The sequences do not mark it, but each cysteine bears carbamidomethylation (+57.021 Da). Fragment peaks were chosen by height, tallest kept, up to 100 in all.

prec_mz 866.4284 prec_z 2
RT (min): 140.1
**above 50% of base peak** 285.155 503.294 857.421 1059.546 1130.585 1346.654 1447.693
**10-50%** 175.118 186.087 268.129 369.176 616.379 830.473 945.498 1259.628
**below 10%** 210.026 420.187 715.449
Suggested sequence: QGVTSEANDDVLSQLR, probability 99%
Modified residues: none
Formula: C70H118N22O29
Calculated mass: 1730.8435 Da
Precursor error: -0.7 ppm
Matched intensity: 98%
Cleavages seen: 12 of 15
Source protein: Membrane protein (PP_0707, Q88PZ1)
Protein positions: 64-79
Protein's organism: Pseudomonas putida
Observed mass: 1730.842 Da
Residues whose order the peaks leave open: Q1-G2, S13-L15
Matched peaks:
857.42 prec-H2O++
1447.69 y13
285.16 b3
1130.59 y10
1346.65 y12
1059.55 y9
503.29 y4
369.18 b4-NH3
186.09 b2
616.38 y5
1259.63 y11
830.47 y7
268.13 b3-NH3
945.50 y8
175.12 y1
715.45 y6

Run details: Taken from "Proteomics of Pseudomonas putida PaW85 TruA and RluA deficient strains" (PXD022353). Sample organism: Pseudomonas putida KT2440. The sample: strain: PaW85 (KT2440 isogenic); material: whole cells; genotype: truA deletion; medium: M9 glucose + casamino acids; time: mid-log phase. Digestion enzyme: trypsin. Instrument used: LTQ Orbitrap XL.